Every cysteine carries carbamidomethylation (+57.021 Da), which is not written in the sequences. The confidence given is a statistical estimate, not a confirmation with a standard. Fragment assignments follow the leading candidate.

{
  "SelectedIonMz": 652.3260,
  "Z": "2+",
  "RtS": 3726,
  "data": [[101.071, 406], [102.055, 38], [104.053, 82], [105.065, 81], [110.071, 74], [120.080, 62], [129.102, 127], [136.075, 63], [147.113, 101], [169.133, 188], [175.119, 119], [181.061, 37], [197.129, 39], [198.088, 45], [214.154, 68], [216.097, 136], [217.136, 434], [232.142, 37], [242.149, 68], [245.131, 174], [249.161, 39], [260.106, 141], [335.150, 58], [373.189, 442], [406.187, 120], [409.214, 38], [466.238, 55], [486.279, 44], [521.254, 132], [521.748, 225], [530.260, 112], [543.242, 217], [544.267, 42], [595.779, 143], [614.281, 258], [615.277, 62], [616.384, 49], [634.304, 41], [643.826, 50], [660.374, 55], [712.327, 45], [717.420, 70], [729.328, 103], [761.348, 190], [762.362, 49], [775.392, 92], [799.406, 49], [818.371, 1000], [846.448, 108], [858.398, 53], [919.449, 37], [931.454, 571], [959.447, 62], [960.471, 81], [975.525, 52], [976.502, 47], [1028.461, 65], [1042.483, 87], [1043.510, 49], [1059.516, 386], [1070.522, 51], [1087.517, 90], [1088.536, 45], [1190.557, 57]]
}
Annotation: 175.119 y1 +R; 335.150 y2 +C; 406.187 y3 +A; 543.242 y4 +H; 614.281 y5 +A; 761.348 y6 +F; 818.371 y7 +G; 931.454 y8 +L; 1059.516 y9 +Q; 530.260 y9^2; 1190.557 y10 +M; 595.779 y10^2; 245.131 b2 +IM; 373.189 b3 +Q; 1042.483 y9-NH3; 521.748 y9-NH3^2; 217.136 a2; 214.154 internal QL-CO; 242.149 internal QL; 260.106 internal MQ; 101.071 imm(Q); 104.053 imm(M); 110.071 imm(H); 120.080 imm(F)
ID: IMQLGFAHACR
Match confidence: 0.99
Mods: only the fixed ones
Calculated monoisotopic mass: 1302.6325 Da
Intensity explained: 67%
Backbone bonds with an ion: 10 of 10
Neutral mass: 1302.637 Da
Order not fixed by the main ion series: none

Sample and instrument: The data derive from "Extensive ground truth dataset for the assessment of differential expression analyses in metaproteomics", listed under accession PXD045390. Protease used: trypsin. Instrument: Orbitrap Exploris 480 (fragmentation by HCD).